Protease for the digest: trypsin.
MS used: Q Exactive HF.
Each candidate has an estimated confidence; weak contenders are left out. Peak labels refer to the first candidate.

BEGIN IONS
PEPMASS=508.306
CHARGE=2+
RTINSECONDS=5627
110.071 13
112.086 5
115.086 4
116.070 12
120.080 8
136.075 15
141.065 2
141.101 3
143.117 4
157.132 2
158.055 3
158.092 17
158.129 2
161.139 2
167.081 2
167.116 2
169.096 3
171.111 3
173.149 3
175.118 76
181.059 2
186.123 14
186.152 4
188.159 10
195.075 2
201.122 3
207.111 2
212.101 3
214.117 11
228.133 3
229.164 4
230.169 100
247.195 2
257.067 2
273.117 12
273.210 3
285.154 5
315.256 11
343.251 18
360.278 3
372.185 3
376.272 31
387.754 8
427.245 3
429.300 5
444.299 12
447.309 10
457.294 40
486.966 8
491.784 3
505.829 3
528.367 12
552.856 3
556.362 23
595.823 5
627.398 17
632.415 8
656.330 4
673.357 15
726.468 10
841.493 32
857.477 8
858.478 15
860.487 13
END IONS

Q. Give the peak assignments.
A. 230.169 cleaved tag; 175.118 y(1); 457.294 b(2); 841.493 b(6); 556.362 b(3); 343.251 b(1); 627.398 b(4); 158.092 y(1)-NH3; 673.357 y(6); 186.123 NV-CO internal; 273.117 y(2)-NH3; 528.367 a(3); 315.256 a(1); 214.117 NV internal; 726.468 b(5); 112.086 R-NH3 immonium; 285.154 NVA internal; 429.300 a(2); 656.330 y(6)-NH3; 143.117 VA-CO internal; 171.111 VA internal; 372.185 y(3)-NH3

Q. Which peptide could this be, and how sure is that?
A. (tmt)-INVAVDR
Probability correct: 95%
Other contenders: n/a

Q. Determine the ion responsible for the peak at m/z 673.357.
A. Ion: y(6). m/z: 673.357. Corresponds to the last 6 residues (NVAVDR), charge 1+.

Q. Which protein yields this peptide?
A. Pyridine nucleotide-disulfide oxidoreductase domain-containing protein 2 (Pyroxd2, Q3U4I7, Mus musculus), residues 377 to 383 (other genes whose proteins hold it: 1).

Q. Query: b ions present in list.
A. b1, b2, b3, b4, b5 and b6.